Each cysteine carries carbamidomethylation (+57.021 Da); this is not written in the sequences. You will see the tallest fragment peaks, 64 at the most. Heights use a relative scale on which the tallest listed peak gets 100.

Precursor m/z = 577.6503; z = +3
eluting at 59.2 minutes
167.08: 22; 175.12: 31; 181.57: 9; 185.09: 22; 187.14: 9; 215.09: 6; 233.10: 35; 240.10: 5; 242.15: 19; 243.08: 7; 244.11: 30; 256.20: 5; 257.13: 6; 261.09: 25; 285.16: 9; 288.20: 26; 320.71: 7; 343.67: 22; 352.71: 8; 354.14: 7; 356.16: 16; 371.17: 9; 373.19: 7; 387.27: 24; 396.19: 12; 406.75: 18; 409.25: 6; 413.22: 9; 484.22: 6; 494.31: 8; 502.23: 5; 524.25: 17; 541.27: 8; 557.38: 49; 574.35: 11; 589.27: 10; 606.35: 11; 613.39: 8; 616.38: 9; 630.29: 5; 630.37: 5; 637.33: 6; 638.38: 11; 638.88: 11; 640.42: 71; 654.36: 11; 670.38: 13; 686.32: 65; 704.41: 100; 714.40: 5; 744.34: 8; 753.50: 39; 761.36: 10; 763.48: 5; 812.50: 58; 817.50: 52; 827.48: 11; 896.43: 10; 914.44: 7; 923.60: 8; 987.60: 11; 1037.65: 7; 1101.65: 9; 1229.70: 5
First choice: EMLQQNK(ac)IM(ox)K(ac)VIR, 90%
Elemental formula: C74H131N21O22S2
Precursor error: +4.1 ppm
Explained intensity: 60%
Bonds covered: 10 of 12
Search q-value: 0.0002
Residues the ladder does not order: E1-M2, L3-Q4
Labelled peaks: 175.12 [y1+], 233.10 [a2+], 242.15 [LQ internal], 243.08 [b2-H2O+], 257.13 [QQ internal], 261.09 [b2+], 285.16 [NK(ac) internal], 288.20 [y2+], 320.71 [y5-CH4SO++], 352.71 [y5++], 356.16 [b3-H2O+], 371.17 [QQN internal], 373.19 [MLQ internal], 387.27 [y3+], 409.25 [y6++], 413.22 [QNK(ac) internal], 484.22 [b4-H2O+], 494.31 [y7++], 502.23 [b4+], 541.27 [QQNK(ac) internal], 557.38 [y4+], 630.29 [b5+], 640.42 [y5-CH4SO+], 704.41 [y5+], 744.34 [b6+], 753.50 [y6-CH4SO+], 817.50 [y6+], 896.43 [b7-H2O+], 914.44 [b7+], 923.60 [y7-CH4SO+], 987.60 [y7+], 1037.65 [y8-CH4SO+], 1101.65 [y8+], 1229.70 [y9+]

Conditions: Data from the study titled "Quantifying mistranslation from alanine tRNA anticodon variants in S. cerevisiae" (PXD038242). Organism(s): Saccharomyces cerevisiae. Recorded for this sample: material: cells; medium: medium lacking leucine and uracil. Digestion of the proteins employed trypsin. The peptide ions were fragmented by HCD; the mass spectrometer was Orbitrap Eclipse.